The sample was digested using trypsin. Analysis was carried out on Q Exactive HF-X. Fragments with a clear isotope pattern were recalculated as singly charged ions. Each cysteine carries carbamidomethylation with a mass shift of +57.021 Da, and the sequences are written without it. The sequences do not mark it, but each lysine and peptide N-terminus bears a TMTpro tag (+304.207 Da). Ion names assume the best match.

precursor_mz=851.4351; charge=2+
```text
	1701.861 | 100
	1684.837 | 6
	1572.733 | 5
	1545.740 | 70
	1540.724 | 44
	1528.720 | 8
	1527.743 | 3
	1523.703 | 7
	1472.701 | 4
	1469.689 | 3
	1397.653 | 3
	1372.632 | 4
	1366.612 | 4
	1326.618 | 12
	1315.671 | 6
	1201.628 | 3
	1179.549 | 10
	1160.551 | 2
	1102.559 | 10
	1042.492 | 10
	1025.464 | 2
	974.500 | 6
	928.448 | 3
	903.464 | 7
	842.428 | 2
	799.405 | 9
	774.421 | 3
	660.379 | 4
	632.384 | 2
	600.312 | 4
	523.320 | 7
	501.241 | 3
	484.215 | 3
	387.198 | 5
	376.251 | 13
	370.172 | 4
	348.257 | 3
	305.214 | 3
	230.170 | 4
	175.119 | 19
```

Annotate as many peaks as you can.
y1 (175.119); tag ion (305.214); a1 (348.257); y3-17 (370.172); b1 (376.251); y3 (387.198); y4-17 (484.215); y4 (501.241); b2 (523.320); y5 (600.312); a3 (632.384); b3 (660.379); b4 (774.421); y7 (799.405); prec-18^2 (842.428); b5 (903.464); y8 (928.448); b6 (974.500); y9-17 (1025.464); y9 (1042.492); b7 (1102.559); y10 (1179.549); b8 (1201.628); b9 (1315.671); y11 (1326.618); b11 (1527.743); prec (1701.861)

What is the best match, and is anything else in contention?
AFHNEAQVNPDR
Est. probability: 99%

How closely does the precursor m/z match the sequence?
Computed m/z 851.4350, giving +0.1 ppm error.

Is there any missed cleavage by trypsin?
None were missed.

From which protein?
T-complex protein 1 subunit alpha (TCP1, A0A9F2R870), residues 471 to 482.

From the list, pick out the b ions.
b1, b2, b3, b4, b5, b6, b7, b8, b9 and b11.